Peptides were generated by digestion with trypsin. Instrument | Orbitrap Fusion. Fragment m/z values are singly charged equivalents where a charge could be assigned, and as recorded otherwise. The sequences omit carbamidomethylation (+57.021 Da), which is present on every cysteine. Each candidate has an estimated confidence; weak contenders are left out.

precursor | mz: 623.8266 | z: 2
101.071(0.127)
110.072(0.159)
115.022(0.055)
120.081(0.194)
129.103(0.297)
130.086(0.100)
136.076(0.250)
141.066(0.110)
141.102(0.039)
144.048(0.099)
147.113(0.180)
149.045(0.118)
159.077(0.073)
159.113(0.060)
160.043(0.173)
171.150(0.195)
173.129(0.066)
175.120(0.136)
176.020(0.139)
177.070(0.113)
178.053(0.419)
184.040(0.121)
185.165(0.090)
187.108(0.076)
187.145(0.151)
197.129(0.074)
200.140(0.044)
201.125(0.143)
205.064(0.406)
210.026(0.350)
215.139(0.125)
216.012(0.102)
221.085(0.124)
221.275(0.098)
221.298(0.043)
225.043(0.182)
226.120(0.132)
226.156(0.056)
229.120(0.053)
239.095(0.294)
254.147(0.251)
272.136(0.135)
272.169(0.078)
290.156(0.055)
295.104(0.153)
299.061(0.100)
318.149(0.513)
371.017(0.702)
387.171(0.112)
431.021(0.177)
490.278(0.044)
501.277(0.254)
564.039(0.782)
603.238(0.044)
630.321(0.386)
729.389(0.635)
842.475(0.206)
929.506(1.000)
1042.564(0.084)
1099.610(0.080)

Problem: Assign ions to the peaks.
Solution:
ion	m/z
y1	175.120
y2	272.169
y5	501.277
y6	630.321
y7	729.389
y8	842.475
y9	929.506
y11	1099.610
b2	205.064
b3	318.149
b2-64	141.066
b3-64	254.147
b4-18	387.171
a2	177.070
a3	290.156

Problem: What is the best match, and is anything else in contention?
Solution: M[Oxidation]GLSLVEASAPR (0.99)

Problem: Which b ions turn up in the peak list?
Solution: b2 and b3.

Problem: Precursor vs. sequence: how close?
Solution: Using the theoretical m/z of 623.8266, one obtains an error of -0.1 ppm.

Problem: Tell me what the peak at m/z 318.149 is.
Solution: The ion observed at m/z 318.149 is b3. It represents the first 3 residues (MGL), charge 1+.